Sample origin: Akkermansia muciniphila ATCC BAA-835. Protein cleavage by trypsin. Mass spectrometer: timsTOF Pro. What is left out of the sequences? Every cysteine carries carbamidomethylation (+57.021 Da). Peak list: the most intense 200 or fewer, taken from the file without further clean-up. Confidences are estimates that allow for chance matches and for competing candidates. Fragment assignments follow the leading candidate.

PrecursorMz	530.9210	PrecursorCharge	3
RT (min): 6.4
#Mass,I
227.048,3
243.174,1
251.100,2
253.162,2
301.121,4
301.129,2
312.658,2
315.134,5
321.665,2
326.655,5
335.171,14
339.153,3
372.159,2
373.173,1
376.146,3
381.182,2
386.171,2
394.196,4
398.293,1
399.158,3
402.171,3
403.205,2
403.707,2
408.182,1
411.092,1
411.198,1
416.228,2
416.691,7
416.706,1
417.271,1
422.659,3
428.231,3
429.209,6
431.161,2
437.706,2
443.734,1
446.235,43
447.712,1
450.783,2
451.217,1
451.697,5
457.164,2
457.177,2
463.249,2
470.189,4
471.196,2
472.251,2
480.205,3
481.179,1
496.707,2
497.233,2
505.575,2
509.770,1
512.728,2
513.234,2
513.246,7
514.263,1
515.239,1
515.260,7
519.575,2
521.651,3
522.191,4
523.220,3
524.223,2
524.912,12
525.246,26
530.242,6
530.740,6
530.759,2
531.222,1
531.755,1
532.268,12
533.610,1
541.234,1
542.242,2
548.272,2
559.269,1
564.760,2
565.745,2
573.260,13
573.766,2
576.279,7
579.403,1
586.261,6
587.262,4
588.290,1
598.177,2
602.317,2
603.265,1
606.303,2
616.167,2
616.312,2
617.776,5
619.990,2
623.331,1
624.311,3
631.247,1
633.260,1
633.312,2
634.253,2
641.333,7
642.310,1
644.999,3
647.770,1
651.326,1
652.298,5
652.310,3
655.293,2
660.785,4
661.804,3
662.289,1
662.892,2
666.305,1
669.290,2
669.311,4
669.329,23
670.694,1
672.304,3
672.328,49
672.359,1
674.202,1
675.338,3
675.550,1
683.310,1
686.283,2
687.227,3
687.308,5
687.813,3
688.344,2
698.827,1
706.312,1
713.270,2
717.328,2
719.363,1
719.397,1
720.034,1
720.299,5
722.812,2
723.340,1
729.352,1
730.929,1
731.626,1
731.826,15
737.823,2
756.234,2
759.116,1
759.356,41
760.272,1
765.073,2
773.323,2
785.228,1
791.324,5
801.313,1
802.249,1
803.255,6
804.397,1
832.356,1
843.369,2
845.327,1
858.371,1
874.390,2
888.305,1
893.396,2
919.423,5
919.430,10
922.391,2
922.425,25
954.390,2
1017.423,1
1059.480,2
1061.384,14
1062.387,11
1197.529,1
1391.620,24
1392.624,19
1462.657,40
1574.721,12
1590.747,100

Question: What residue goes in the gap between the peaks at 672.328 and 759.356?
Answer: They sit 87.028 apart, and that matches serine (S) (residue mass 87.032).

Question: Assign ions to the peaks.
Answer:
ion	m/z
y4	446.235
y6 +PE	672.328
y7 +S	759.356
y8 +Y	922.425
y9 +H	1059.480
y12++ +SSS	660.785
y13 +A	1391.620
y14 +A	1462.657
y14++	731.826
b7	669.329
b7++	335.171
b8++ +Y	416.706
b9 +S	919.430
b11++ +PE	573.260
y4-H2O	428.231
y4-NH3	429.209
y6-NH3	655.293
y13-H2O++	687.308
y14-H2O++	722.812
b3-H2O	253.162
b6-H2O	514.263
b6-NH3	515.239
b7-H2O	651.326
b7-NH3	652.310
b7-NH3++	326.655
b8-NH3++	408.182
b9-H2O++	451.217
b9-NH3++	451.697
b11-NH3++	564.760
a7	641.333
precursor-H2O+++	524.912
precursor-NH3+++	525.246
precursor	1590.747
internal YS	251.100
internal HY	301.129
internal SSSH	399.158
b11++ isotope	573.766
y13-H2O++ isotope	687.813
y13 isotope	1392.624

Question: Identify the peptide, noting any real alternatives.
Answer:
1. KAASSSHYSPEPSSR (confidence 0.99)

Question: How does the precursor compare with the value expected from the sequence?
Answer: The deviation from the calculated m/z of 530.9217 is -1.4 ppm.

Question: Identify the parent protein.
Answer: Rhomboid family protein (Amuc_0787, B2UQ86), residues 236 to 250.